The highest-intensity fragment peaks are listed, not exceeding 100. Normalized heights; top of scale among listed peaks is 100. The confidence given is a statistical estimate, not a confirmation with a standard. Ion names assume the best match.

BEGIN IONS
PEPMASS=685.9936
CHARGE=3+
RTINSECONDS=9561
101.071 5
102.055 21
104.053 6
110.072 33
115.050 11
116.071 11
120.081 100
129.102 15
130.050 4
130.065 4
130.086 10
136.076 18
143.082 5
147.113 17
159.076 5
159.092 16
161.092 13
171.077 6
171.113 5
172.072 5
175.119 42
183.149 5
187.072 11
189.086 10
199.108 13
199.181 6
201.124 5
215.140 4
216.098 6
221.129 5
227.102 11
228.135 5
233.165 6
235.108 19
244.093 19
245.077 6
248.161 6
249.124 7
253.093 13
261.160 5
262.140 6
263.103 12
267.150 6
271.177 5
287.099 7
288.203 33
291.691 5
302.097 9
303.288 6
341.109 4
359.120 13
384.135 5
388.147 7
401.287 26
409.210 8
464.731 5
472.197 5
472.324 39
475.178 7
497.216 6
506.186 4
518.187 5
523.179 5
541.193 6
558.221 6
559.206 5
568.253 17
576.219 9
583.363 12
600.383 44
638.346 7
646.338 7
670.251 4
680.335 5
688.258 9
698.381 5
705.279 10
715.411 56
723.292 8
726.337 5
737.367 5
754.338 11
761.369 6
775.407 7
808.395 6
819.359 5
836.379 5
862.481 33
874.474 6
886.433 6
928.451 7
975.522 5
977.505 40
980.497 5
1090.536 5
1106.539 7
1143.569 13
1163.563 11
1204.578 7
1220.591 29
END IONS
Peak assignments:
ion	m/z
y_1 +R	175.119
y_2 +L	288.203
y_3 +L	401.287
y_4 +A	472.324
y_5 +Q	600.383
y_6 +D	715.411
y_7 +F	862.481
y_8 +D	977.505
y_9 +E	1106.539
y_10 +G	1163.563
y_11 +G	1220.591
b_2 +ST	189.086
b_5 +NGD	475.178
b_7 +TF	723.292
b_8 +L	836.379
y_2-NH3	271.177
y_6-NH3	698.381
b_2-H2O	171.077
b_6-H2O	558.221
b_7-H2O	705.279
b_8-NH3	819.359
a_2	161.092
int. GG	115.050
int. GE-CO	159.076
int. LG	171.113
int. NG	172.072
int. GE	187.072
int. TN	216.098
int. TF-CO	221.129
int. LGG	228.135
int. FL-CO	233.165
int. DF-CO	235.108
int. DQ	244.093
int. ED	245.077
int. TF	249.124
int. FL	261.160
int. DF	263.103
int. NGD	287.099
int. GED	302.097
int. GGED	359.120
int. TNGD	388.147
int. DFDQ	506.186
imm(Q)	101.071
imm(E)	102.055
imm(F)	120.081
Call: STNGDTFLGGEDFDQALLR
Reliability: 99%
Other possibilities: n/a
PTMs: none | Chemical formula: C88H134N24O33 | Matched intensity: 62% | Protein match: Stress-70 protein, mitochondrial (HSPA9, P38646) | Location: 266-284 | Organism: Homo sapiens | Neutral mass: 2054.959 Da
Apparently also in the isolation window: HDMLAWVNDSLHLNYTK [z=3] - y_1 147.113, y_2 248.161, b_2 253.093, b_3 384.135, b_4 497.216, b_5 568.253, y_5 638.346, b_6 754.338, y_6 775.407, y_8 975.522

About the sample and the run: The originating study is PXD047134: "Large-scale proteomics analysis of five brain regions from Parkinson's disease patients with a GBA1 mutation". This one is from Homo sapiens. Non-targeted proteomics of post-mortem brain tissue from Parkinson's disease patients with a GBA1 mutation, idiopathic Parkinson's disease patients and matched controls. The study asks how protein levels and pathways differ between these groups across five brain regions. Proteolytic enzyme: trypsin. Measured on Q Exactive HF (HCD).